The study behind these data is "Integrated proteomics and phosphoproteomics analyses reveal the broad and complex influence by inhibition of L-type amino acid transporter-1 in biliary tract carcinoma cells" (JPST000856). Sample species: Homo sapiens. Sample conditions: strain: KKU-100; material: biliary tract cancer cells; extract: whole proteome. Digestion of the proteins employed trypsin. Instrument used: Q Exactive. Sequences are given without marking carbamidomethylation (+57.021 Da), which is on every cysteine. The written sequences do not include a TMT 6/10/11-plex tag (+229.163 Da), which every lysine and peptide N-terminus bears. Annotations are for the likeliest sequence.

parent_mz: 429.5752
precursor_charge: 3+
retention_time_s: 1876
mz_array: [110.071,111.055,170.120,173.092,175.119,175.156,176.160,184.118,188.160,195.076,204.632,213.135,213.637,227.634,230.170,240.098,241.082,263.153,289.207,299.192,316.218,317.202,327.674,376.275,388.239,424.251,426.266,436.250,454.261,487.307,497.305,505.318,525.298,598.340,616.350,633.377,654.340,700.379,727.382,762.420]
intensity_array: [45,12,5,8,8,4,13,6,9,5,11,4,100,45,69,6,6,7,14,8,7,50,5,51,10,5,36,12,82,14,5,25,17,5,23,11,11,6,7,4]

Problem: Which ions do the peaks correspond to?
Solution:
m/z 376.28: y1
m/z 633.38: y3
m/z 762.42: y4
m/z 184.12: b1^2+
m/z 424.25: b2
m/z 525.30: b3
m/z 263.15: b3^2+
m/z 654.34: b4
m/z 327.67: b4^2+
m/z 487.31: y2-NH3
m/z 616.35: y3-NH3
m/z 497.31: a3
m/z 110.07: imm H
m/z 230.17: intact tag

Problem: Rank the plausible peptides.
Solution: HGTEEQK
Confidence: probable, 85%
Not ruled out: HGTEQEK [outside chance, 15%]
These differ by one swap of neighbours.

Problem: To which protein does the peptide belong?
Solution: Short/branched chain specific acyl-CoA dehydrogenase, mitochondrial (ACADSB, P45954), residues 153 to 159.

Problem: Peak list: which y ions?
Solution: y1, y3 and y4.

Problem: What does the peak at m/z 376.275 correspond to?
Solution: m/z 376.275 corresponds to y1, i.e. the last residue (K), charge 1+.

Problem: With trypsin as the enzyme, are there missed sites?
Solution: No missed cleavages.